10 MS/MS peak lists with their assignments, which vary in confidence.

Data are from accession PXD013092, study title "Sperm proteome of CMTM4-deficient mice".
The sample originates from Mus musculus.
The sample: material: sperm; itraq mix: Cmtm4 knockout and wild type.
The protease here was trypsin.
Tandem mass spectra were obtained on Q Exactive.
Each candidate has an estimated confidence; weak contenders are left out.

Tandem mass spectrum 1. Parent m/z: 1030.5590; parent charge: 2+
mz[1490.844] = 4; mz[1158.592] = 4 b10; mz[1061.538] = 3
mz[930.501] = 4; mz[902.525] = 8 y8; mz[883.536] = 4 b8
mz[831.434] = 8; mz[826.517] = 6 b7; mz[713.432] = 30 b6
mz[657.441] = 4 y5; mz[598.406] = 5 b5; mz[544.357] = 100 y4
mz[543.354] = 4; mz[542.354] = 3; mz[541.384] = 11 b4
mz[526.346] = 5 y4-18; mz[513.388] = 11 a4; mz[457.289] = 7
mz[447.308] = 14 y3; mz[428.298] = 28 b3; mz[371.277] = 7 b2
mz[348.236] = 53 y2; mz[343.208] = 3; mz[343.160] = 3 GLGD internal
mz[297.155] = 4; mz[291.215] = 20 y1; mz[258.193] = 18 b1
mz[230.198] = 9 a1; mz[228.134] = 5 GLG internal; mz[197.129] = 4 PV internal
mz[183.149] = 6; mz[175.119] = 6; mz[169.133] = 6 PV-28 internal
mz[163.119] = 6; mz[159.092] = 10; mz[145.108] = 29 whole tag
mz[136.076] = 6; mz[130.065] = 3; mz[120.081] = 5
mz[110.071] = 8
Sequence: (itraq4)-ILGLGDLGC(cam)N(deam)GMGIPVGK(itraq4) [confident, 99%]
PTMs: an iTRAQ 4-plex tag on the N-terminus, carbamidomethylation on C9, deamidation on N10 and an iTRAQ 4-plex tag on K18
Molecular formula: C84[13C]6H154N22[15N]2O26S2

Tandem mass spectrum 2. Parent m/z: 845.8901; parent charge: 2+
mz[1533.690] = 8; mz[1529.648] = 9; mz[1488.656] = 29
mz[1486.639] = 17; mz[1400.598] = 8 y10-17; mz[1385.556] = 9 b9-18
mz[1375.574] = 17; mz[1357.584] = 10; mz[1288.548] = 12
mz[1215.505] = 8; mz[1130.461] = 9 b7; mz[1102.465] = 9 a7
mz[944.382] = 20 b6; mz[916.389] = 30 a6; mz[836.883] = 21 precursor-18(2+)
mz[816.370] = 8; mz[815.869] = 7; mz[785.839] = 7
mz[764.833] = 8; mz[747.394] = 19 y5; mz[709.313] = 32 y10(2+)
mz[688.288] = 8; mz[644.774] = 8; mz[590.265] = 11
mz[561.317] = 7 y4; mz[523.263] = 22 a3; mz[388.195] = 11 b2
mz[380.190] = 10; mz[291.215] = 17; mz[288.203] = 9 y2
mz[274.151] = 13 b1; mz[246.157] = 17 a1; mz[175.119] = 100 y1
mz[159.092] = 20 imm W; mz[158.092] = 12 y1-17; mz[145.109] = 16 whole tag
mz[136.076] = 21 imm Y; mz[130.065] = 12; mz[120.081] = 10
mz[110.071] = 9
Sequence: (itraq4)-ENYNQEWWSLR with a sodium ion in place of a proton (+21.982 Da); the site is not settled [fairly confident, 90%]

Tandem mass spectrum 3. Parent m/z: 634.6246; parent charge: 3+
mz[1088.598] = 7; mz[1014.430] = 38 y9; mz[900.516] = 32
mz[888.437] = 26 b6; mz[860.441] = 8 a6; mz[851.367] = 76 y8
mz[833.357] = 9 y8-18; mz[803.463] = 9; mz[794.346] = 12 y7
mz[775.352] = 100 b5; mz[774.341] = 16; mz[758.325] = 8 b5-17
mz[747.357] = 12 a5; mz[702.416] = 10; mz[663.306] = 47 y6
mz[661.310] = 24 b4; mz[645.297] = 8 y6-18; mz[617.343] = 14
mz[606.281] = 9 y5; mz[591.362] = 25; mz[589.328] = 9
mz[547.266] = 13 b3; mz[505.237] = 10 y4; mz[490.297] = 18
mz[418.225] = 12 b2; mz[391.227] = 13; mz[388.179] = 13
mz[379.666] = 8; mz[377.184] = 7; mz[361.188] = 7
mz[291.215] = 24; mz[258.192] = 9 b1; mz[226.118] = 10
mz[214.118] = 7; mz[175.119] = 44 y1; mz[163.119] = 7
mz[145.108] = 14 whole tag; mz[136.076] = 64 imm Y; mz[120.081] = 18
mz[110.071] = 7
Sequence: (itraq4)-IC(cam)ENNLYGMGTSNER [confident, 99%]
PTMs: an iTRAQ 4-plex tag on the N-terminus and carbamidomethylation on C2
Molecular formula: C74[13C]3H124N23[15N]O28S2
Termini: one end was not made by the enzyme

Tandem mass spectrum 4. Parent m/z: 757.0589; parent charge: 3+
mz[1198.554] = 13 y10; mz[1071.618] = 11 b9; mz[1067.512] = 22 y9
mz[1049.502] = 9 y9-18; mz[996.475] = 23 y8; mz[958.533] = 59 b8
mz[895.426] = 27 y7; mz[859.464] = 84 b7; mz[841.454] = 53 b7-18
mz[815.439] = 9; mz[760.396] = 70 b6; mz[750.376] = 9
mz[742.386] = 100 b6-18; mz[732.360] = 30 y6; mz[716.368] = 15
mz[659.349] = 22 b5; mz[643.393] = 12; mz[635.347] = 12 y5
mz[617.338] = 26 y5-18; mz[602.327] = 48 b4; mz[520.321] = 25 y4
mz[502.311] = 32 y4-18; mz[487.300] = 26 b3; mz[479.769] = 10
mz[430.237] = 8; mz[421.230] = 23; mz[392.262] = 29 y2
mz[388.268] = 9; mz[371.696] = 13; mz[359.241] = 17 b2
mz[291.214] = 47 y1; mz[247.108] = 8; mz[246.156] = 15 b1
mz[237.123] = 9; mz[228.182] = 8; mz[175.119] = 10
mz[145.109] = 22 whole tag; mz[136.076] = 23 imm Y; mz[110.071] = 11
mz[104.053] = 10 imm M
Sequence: (itraq4)-TIQDGTVVLMATYD(-h2o)DGATK(itraq4) [tentative, 45%]; alternatively (itraq4)-TIQDGTVVLMATYDD(-h2o)GATK(itraq4) [tentative, 40%]

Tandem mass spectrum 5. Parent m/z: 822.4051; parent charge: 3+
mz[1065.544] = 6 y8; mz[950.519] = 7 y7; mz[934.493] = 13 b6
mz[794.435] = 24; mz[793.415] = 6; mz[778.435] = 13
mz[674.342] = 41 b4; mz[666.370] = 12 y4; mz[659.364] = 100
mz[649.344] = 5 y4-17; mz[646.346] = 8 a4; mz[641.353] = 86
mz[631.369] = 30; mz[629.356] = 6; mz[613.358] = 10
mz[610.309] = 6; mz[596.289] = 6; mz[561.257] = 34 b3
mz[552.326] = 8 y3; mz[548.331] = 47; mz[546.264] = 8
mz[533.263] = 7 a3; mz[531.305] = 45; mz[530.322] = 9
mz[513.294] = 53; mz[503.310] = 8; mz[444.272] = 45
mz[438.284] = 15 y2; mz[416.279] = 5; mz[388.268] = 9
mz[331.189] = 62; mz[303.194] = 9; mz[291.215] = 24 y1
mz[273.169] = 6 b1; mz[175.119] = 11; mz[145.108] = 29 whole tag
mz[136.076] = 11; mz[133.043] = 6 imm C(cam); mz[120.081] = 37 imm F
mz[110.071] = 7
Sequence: (itraq4)-QC(cam)QIFLFTGC(cam)N(deam)GNLNNFK(itraq4) via the M+1 peak [fairly confident, 90%]
PTMs: an iTRAQ 4-plex tag on the N-terminus, carbamidomethylation on C2, carbamidomethylation on C10, deamidation on N11 and an iTRAQ 4-plex tag on K18
Molecular formula: C103[13C]6H166N28[15N]2O31S2

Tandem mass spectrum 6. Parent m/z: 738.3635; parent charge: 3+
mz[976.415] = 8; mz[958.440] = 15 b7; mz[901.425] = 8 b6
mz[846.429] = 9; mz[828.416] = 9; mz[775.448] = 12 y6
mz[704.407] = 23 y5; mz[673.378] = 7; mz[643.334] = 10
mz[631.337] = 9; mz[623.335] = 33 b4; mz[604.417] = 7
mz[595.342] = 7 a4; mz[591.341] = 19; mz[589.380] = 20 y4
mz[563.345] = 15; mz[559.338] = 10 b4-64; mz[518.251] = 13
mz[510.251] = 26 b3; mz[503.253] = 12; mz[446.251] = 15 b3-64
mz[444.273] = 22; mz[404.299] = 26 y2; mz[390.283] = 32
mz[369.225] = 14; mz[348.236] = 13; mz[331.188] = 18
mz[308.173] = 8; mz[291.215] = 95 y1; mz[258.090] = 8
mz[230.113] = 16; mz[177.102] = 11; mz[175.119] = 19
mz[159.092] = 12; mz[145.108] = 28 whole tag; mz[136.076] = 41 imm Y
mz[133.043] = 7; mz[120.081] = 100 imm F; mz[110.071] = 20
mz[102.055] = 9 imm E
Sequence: (itraq4)-M(ox)FAIYDGFEGFAN(deam)GQIK(itraq4) [confident, 99%]
PTMs: an iTRAQ 4-plex tag on the N-terminus, oxidation on M1, deamidation on N13 and an iTRAQ 4-plex tag on K17
Molecular formula: C97[13C]6H149N21[15N]2O29S

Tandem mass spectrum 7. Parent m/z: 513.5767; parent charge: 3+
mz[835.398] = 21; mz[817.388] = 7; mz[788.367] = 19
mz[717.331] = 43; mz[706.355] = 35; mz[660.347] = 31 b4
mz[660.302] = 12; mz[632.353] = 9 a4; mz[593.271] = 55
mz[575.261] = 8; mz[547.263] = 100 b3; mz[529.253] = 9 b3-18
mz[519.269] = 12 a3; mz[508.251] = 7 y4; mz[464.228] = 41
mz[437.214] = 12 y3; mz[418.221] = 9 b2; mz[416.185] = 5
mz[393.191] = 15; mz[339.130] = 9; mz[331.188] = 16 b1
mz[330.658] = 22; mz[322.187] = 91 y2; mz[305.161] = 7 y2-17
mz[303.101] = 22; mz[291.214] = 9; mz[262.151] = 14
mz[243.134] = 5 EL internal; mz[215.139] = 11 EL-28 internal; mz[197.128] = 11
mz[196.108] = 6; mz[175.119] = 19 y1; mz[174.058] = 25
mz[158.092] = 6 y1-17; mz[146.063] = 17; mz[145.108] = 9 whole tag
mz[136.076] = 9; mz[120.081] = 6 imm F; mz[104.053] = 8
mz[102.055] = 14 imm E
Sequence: (itraq4)-WSELAGC(cam)T(-h2o)ADFR [fairly confident, 85%]
PTMs: an iTRAQ 4-plex tag on the N-terminus, carbamidomethylation on C7 and dehydration on T8
Molecular formula: C65[13C]3H99N18[15N]O20S

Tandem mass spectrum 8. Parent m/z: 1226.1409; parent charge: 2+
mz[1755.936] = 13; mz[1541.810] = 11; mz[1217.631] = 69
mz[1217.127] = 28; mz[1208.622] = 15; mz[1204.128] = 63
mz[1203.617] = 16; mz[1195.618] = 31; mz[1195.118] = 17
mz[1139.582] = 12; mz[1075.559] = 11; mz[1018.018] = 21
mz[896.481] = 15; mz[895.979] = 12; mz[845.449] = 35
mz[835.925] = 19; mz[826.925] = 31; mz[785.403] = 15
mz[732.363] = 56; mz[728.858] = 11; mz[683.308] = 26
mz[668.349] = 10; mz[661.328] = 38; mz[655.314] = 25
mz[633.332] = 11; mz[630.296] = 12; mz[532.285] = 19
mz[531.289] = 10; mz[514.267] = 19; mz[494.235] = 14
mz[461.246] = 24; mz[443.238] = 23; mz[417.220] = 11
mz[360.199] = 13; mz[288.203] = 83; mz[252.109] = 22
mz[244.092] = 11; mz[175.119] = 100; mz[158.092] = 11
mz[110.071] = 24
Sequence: unassigned

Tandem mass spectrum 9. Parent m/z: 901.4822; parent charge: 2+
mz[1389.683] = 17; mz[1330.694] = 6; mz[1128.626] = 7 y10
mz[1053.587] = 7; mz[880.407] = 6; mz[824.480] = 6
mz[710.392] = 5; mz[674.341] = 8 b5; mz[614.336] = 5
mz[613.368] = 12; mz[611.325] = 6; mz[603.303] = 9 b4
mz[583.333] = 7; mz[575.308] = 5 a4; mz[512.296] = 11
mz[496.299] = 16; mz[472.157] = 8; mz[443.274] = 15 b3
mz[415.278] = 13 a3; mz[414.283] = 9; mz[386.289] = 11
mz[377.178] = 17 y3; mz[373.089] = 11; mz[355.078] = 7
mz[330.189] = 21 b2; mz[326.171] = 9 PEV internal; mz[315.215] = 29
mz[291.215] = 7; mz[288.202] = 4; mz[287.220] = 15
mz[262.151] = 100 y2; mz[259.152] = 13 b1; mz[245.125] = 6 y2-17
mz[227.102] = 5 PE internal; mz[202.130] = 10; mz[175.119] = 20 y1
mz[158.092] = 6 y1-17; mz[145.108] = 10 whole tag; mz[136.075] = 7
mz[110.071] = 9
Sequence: (itraq4)-NALC(cam)APEVISLIN(deam)SR [confident, 99%]
PTMs: an iTRAQ 4-plex tag on the N-terminus, carbamidomethylation on C4 and deamidation on N13
Molecular formula: C74[13C]3H132N21[15N]O25S

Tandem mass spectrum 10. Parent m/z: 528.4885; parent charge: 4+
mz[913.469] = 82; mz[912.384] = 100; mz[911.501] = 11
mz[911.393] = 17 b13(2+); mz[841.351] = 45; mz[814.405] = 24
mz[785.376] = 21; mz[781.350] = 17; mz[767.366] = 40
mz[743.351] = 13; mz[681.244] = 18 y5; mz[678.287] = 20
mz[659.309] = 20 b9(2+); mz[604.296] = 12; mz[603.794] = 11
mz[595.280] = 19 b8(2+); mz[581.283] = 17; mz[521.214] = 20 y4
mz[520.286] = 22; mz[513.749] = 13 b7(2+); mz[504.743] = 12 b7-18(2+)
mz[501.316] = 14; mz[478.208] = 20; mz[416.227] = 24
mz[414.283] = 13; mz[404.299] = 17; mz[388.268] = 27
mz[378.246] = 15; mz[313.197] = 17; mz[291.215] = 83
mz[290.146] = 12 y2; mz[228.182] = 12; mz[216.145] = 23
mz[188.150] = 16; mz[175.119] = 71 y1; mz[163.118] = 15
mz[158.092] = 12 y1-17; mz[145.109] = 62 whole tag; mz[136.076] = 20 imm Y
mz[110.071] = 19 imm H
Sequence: (itraq4)-TEHRPC(cam)TYQLC(cam)AC(cam)N(deam)R [confident, 99%]
PTMs: an iTRAQ 4-plex tag on the N-terminus, carbamidomethylation on C6, carbamidomethylation on C11, carbamidomethylation on C13 and deamidation on N14
Molecular formula: C82[13C]3H135N28[15N]O28S3